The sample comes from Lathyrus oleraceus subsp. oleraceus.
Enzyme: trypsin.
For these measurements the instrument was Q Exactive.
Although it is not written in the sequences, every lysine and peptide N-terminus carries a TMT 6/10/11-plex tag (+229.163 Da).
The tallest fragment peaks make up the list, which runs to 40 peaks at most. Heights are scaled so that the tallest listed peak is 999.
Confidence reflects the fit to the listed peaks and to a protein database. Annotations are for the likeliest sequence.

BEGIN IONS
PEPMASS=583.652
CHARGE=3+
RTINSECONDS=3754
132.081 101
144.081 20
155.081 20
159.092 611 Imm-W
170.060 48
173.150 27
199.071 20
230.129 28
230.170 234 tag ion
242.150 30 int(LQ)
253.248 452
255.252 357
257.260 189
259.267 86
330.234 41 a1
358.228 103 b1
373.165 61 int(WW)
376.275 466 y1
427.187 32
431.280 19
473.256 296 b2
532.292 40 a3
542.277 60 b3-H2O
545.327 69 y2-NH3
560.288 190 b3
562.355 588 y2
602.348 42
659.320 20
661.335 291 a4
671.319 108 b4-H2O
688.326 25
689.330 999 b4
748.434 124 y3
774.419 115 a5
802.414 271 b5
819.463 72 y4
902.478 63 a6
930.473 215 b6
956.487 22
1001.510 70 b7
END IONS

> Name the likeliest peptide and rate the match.
QDSELQAWWK (0.99)

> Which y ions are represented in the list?
y1, y2, y3 and y4.

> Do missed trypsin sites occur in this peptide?
None were missed.